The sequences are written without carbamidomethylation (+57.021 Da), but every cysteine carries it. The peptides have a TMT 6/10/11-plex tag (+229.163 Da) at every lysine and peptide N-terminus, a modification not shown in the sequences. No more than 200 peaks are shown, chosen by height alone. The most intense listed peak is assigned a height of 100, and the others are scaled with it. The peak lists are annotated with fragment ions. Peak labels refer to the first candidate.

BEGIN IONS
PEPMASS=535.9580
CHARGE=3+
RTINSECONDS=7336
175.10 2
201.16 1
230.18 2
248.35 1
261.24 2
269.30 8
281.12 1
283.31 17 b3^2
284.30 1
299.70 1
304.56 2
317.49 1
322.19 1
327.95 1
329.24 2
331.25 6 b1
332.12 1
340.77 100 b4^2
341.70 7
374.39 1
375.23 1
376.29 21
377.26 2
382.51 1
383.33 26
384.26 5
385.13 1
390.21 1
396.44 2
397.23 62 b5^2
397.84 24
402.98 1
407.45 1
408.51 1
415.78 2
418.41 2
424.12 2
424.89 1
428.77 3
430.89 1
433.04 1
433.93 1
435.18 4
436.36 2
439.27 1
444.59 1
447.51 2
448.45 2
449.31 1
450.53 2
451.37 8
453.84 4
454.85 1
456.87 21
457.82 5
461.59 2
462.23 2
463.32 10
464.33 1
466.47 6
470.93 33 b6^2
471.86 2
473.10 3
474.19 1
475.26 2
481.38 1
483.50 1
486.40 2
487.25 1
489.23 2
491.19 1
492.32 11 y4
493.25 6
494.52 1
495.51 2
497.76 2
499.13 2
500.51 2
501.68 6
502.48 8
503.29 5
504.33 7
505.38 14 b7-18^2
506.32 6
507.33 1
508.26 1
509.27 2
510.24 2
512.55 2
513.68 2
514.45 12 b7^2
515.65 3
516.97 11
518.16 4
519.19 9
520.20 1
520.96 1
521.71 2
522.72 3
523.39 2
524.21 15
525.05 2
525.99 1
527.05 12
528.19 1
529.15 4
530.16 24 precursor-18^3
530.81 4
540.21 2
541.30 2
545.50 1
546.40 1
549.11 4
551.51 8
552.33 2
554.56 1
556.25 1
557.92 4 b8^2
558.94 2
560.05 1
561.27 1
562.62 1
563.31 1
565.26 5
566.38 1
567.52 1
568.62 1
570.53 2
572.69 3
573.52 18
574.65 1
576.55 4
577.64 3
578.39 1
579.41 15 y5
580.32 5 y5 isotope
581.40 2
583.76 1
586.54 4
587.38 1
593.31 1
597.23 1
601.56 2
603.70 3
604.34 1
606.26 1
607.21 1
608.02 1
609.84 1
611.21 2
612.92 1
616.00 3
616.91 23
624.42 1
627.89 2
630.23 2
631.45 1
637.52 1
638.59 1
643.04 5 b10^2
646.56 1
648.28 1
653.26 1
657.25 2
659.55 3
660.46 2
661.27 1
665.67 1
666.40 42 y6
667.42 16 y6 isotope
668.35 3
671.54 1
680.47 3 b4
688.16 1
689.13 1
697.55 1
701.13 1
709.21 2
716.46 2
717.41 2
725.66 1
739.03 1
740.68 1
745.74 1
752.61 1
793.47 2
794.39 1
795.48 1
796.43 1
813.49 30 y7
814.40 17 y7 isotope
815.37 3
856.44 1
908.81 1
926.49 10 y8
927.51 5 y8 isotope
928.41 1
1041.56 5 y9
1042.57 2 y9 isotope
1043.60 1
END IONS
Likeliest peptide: TPHDLFSSGLFR 99%
Elemental formula: C71[13C]4H113N18[15N]O20; Monoisotopic mass: 1604.8514 Da; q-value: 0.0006; Source protein: Multiple epidermal growth factor-like domains protein 8 (MEGF8, Q7Z7M0); Position in protein: 354-365; Protein's organism: Homo sapiens

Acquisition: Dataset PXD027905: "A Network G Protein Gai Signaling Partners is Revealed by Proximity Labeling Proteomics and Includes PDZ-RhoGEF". The sample material stems from Homo sapiens. enzyme=trypsin. Instrument: Orbitrap Fusion, CID. Low-resolution MS/MS; allow 0.5 m/z on fragment masses.